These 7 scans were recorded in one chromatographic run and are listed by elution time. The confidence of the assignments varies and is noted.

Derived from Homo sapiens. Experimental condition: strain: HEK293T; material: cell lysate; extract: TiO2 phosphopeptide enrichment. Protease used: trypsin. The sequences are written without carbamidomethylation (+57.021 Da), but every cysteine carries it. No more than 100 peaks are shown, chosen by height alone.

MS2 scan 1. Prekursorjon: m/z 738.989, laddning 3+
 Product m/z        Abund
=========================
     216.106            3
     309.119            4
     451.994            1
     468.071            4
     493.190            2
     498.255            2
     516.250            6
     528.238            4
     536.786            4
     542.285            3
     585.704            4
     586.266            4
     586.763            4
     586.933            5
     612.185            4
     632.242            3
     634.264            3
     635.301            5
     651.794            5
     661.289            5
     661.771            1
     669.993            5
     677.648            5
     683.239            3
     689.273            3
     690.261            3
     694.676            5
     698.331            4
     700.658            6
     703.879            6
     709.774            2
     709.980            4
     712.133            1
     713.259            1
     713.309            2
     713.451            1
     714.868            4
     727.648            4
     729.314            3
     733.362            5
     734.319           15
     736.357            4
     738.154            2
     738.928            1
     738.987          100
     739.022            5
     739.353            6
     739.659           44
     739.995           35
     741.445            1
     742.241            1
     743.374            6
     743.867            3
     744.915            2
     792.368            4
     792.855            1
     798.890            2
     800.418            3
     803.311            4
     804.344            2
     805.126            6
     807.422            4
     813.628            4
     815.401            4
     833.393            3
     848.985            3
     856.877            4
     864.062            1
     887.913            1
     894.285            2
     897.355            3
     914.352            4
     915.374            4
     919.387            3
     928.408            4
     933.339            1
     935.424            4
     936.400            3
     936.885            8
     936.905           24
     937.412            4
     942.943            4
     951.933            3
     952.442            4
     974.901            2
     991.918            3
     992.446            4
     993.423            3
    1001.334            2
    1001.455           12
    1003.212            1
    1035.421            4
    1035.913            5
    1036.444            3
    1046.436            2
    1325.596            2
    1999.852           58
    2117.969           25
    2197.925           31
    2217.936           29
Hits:
1) SQQCQGNELTRPSASS[+79.9663]QEK: very weak, 30%
2) SQQCQGNELTRPSAS[+79.9663]SQEK: very weak, 25%
3) SQQCQGNELT[+79.9663]RPSASSQEK: very weak, 20%
4) SQQCQGNELTRPS[+79.9663]ASSQEK: very weak, 10%
Fragment matches (best match):
738.987: precursor+++
1999.852: y17
743.374: y14-H3PO4++
651.794: b11++
709.980: y18+++
714.868: y13-H3PO4++
914.352: b8-H2O
792.368: y14++
815.401: y8-H3PO4
803.311: b7
689.273: b6
936.400: y16++
991.918: y17-NH3++
632.242: b5
897.355: b16-H2O++

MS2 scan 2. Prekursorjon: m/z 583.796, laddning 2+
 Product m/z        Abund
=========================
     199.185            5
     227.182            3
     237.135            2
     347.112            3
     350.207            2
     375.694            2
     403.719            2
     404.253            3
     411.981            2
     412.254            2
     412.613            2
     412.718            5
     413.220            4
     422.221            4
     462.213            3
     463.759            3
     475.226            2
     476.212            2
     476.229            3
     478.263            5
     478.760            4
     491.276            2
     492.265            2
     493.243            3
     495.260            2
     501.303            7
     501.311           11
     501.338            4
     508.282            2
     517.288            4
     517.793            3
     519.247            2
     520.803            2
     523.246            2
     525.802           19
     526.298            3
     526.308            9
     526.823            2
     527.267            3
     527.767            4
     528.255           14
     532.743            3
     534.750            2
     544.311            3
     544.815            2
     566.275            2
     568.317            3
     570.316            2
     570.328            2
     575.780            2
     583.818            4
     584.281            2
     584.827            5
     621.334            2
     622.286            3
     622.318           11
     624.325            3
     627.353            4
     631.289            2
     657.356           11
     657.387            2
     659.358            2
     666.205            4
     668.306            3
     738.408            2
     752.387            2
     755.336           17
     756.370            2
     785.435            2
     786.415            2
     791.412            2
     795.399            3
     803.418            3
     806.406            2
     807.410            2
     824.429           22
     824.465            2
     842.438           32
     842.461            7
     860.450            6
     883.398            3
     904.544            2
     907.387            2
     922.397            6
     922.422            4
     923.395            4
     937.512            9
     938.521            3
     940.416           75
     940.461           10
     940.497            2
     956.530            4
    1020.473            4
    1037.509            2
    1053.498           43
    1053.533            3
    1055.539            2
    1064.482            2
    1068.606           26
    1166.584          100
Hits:
1) ILGQSS[+79.9663]PEKK: strong, 95%
Fragment matches:
1166.584: precursor
940.416: y8
1053.498: y9
842.438: y8-H3PO4
755.336: y6
657.356: y6-H3PO4
501.303: y4
922.397: y8-H2O
478.263: y9-H3PO4++
1020.473: b9
923.395: y8-H2O iso1
404.253: y3
568.317: b6-H3PO4
668.306: y5
883.398: y7
570.328: y5-H3PO4
412.254: b4

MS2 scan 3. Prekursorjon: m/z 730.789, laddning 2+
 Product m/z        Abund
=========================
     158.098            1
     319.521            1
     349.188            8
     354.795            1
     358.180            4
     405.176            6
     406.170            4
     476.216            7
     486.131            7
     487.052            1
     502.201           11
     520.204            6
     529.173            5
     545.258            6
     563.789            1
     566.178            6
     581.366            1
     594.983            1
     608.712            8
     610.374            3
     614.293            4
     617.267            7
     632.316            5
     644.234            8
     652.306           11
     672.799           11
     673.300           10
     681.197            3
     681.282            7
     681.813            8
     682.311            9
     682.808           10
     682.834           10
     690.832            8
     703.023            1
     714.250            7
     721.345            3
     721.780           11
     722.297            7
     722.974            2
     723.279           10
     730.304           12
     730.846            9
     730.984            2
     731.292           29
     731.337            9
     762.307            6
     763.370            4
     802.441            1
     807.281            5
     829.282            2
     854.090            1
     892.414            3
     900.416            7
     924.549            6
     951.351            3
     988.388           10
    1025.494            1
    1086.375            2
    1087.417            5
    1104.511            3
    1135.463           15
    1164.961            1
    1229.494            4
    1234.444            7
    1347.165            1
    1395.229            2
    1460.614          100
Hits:
1) QVFEQDAS[+79.9663]GDER: strong, 90%
Fragment matches:
1135.463: y10-H3PO4
721.780: precursor-H2O++
682.808: precursor-H3PO4++ iso2
988.388: y9-H3PO4
682.311: precursor-H3PO4++ iso1
608.712: y10-NH3++
681.813: precursor-H3PO4++
722.297: precursor-NH3++
476.216: y4
714.250: y6
632.316: b5
614.293: b5-H2O
358.180: b3-NH3
1086.375: y9
829.282: y7

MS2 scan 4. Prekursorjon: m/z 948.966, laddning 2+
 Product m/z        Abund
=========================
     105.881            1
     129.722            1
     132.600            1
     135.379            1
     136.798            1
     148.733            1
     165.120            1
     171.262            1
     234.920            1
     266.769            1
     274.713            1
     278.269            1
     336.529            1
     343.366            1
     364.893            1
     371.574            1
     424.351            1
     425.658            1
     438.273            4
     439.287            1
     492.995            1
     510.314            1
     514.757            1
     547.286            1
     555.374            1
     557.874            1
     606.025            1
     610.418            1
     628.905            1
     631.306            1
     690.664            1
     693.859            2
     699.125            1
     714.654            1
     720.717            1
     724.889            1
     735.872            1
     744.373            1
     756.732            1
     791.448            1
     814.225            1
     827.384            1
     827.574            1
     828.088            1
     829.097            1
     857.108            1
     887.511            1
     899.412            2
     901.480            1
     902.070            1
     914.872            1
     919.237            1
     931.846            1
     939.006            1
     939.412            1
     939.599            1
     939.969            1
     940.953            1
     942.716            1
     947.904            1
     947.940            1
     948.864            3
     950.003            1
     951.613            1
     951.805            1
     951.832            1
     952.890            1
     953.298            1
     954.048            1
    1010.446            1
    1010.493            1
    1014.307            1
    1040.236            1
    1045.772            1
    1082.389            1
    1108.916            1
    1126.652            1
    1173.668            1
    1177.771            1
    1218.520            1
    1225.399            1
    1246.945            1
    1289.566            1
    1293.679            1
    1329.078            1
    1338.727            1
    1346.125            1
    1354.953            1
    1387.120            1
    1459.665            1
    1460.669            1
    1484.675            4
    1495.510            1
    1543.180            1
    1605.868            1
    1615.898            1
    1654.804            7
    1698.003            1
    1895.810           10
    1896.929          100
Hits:
1) NKPGPY[+79.9663]SSVPPPSAPPPK: very weak, 20%
2) NKPGPYSS[+79.9663]VPPPSAPPPK: very weak, 15%
3) NKPGPYSSVPPPS[+79.9663]APPPK: very weak, 10%
4) NKPGPYS[+79.9663]SVPPPSAPPPK: very weak, 10%
5) something else: weak, 45%
Fragment matches (best match):
1896.929: precursor
1654.804: y16
438.273: y4
827.384: b16++
887.511: y9
939.969: precursor-H2O++
1010.446: b9
1460.669: b14 iso1
1459.665: b14

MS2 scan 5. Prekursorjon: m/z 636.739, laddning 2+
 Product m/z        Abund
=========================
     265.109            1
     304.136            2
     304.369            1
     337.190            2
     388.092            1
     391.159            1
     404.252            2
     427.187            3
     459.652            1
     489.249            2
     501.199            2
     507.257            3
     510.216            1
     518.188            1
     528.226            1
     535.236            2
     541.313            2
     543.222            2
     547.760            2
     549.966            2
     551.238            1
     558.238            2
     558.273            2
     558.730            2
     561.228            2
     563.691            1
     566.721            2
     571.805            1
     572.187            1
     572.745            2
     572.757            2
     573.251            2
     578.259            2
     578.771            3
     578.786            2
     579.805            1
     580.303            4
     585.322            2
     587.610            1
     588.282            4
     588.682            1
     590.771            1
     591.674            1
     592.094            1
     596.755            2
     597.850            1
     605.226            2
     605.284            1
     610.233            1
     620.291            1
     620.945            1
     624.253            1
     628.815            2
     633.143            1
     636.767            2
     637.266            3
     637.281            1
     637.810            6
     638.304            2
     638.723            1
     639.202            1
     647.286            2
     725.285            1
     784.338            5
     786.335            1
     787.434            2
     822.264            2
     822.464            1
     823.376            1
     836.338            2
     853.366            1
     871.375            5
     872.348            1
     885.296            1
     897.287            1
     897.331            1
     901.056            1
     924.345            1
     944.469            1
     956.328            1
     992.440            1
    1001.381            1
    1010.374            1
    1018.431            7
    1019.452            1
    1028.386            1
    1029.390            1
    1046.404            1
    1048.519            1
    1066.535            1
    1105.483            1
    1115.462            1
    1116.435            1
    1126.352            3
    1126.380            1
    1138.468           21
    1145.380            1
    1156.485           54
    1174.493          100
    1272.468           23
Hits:
1) S[+79.9663]SFSHY[+79.9663]SGLK: moderate, 75%
2) SS[+79.9663]FSHY[+79.9663]SGLK: very weak, 15%
Fragment matches (best match):
1272.468: precursor
1018.431: y8
871.375: y7
784.338: y6
1126.352: b9
427.187: y7-H2O++
647.286: y5
404.252: y4
304.136: b3-H3PO4
853.366: y7-H2O
528.226: b5-H3PO4
391.159: b4-H3PO4
563.691: b9++
1105.483: y9
1028.386: b9-H3PO4

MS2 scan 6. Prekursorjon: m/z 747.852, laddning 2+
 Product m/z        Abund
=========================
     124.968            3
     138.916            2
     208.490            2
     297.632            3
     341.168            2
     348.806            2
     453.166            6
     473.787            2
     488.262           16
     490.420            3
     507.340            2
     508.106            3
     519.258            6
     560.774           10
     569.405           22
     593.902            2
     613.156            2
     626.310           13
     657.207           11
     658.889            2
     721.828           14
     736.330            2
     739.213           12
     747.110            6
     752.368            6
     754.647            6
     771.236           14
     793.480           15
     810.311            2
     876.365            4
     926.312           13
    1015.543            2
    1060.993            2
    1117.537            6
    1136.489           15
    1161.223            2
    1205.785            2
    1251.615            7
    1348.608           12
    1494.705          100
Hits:
1) NETY[+79.9663]NSHPLLVK: strong, 90%
Fragment matches:
1494.705: precursor
569.405: y5
793.480: y7
771.236: b6-H2O
626.310: y10++
926.312: b7
1348.608: b11
1251.615: y10

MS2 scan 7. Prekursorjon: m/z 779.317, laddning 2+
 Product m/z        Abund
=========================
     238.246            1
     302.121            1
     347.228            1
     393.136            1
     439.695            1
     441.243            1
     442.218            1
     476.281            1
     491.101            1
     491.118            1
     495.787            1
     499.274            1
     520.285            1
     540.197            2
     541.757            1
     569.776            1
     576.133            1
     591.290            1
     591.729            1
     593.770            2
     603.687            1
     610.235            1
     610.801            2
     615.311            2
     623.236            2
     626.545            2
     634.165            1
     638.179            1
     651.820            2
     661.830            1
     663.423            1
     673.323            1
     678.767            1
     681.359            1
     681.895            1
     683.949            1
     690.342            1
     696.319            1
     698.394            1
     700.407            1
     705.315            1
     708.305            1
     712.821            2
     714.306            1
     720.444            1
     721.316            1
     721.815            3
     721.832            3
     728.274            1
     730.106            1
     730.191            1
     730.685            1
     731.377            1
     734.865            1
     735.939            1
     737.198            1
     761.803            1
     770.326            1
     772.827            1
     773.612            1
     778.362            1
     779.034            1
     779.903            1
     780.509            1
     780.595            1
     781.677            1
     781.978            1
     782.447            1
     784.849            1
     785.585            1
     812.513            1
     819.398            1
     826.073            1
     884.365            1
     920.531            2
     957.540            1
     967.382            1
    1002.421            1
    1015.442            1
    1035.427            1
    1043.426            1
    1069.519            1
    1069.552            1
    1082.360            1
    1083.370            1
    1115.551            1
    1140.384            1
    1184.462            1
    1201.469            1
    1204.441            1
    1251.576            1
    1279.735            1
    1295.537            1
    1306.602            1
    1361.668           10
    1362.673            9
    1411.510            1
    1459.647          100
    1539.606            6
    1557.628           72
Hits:
1) S[+79.9663]RS[+79.9663]FTLDDESLK: strong, 85%
2) S[+79.9663]RSFT[+79.9663]LDDESLK: very weak, 5%
Fragment matches (best match):
540.197: b4-H3PO4
476.281: y4
591.290: y5
347.228: y3
819.398: y7
491.101: b3
1411.510: b11
638.179: b4
1082.360: b8
1083.370: b8 iso1